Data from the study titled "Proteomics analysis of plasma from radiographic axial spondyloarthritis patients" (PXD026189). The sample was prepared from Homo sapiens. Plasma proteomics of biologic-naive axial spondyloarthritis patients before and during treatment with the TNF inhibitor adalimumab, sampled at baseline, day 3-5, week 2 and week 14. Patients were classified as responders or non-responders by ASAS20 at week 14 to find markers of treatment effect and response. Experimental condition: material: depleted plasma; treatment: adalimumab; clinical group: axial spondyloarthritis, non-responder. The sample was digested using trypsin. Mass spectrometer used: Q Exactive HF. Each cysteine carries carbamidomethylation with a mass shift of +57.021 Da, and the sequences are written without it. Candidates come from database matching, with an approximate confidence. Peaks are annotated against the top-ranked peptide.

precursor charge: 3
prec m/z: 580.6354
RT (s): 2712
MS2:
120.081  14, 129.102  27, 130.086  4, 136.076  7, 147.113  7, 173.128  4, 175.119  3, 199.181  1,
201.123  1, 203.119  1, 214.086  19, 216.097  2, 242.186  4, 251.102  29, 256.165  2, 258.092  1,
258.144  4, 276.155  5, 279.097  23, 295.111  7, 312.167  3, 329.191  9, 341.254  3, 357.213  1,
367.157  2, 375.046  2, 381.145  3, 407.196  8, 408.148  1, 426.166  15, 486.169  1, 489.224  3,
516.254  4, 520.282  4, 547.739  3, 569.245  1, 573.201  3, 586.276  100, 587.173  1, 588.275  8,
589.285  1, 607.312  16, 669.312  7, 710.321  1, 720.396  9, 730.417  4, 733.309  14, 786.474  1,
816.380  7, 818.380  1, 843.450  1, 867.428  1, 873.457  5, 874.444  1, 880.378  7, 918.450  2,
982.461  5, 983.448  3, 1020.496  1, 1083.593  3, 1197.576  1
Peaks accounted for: y1 = 147.113 | y2 = 276.155 | y3 = 407.196 | y4 = 520.282 | y5 = 607.312 | y6 = 720.396 | y7 = 867.428 | y8 = 982.461 | b2 = 242.186 | b3 = 341.254 | b9 = 1020.496 | y1-18 = 129.102 | y1-17 = 130.086 | y2-18 = 258.144
Putative peptide: IKVTTSQDM[+15.9949]LSIMEK (firm)
Modified residues: oxidation on M9 | Chemical formula: C73H130N18O26S2 | Calculated mass: 1738.8845 Da | Precursor mass error: -0.1 ppm | Explained intensity: 23% | Protein match: Plasma protease C1 inhibitor (SERPING1, P05155) | Taxon: Homo sapiens
Probable second peptide in the scan: DYFM[+15.9949]PCPGR [z=2] - y1 = 175.119 | b2 = 279.097 | y3 = 329.191 | b3 = 426.166 | y4 = 489.224 | b4 = 573.201 | y5 = 586.276 | y6 = 733.309 | y7 = 880.378